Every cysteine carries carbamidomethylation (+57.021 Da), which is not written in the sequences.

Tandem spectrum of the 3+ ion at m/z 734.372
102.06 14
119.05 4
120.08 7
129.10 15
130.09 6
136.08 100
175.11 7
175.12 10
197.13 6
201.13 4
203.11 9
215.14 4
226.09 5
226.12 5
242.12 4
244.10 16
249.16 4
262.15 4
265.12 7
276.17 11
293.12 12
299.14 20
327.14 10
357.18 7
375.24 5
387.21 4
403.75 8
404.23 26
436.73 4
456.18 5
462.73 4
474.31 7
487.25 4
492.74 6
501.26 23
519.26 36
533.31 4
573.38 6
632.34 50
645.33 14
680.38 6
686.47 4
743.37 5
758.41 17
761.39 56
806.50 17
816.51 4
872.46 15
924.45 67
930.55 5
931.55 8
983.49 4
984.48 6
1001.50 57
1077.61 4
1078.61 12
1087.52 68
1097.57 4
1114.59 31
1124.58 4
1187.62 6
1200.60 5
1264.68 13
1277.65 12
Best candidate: KSLSNDINEIYYELDQTR
Chance of being right: 0.99
Could also be: n/a
PTMs: none | Elemental formula: C95H149N25O35 | Monoisotopic mass: 2200.0648 Da | Matched intensity: 78% | Backbone bonds with an ion: 11 of 17
Ions assigned:
| m/z | ion |
|---|---|
| 102.06 | imm(E) |
| 136.08 | imm(Y) |
| 201.13 | SL internal |
| 226.09 | NE-H2O internal |
| 244.10 | NE internal |
| 265.12 | YE-CO internal |
| 276.17 | y2 |
| 293.12 | YE internal |
| 299.14 | YY-CO internal |
| 327.14 | YY internal |
| 357.18 | INE internal |
| 387.21 | y3-NH3 |
| 404.23 | y3 |
| 436.73 | b8^2 |
| 456.18 | YYE internal |
| 462.73 | y7^2 |
| 492.74 | b9-NH3^2 |
| 501.26 | b9^2 |
| 519.26 | y4 |
| 632.34 | y5 |
| 645.33 | b6 |
| 743.37 | y6-H2O |
| 758.41 | b7 |
| 761.39 | y6 |
| 872.46 | b8 |
| 924.45 | y7 |
| 983.49 | b9-H2O |
| 984.48 | b9-NH3 |
| 1001.50 | b9 |
| 1087.52 | y8 |
| 1097.57 | b10-NH3 |
| 1114.59 | b10 |
| 1200.60 | y9 |
| 1277.65 | b11 |

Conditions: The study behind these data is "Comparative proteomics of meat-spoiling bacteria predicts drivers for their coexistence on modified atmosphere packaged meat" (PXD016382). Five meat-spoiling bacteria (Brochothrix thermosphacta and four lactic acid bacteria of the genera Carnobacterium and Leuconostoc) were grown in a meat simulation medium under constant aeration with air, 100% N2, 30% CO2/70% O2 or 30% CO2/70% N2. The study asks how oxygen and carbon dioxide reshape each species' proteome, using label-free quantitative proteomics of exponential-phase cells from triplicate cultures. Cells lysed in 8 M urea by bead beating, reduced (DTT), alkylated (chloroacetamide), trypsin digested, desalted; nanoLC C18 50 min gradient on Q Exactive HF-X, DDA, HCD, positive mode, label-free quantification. Recorded for this sample: material: bacterial cells; medium: meat simulation medium; time: exponential growth phase. The proteins had been digested by trypsin. Instrument = Q Exactive HF-X; fragmentation = HCD.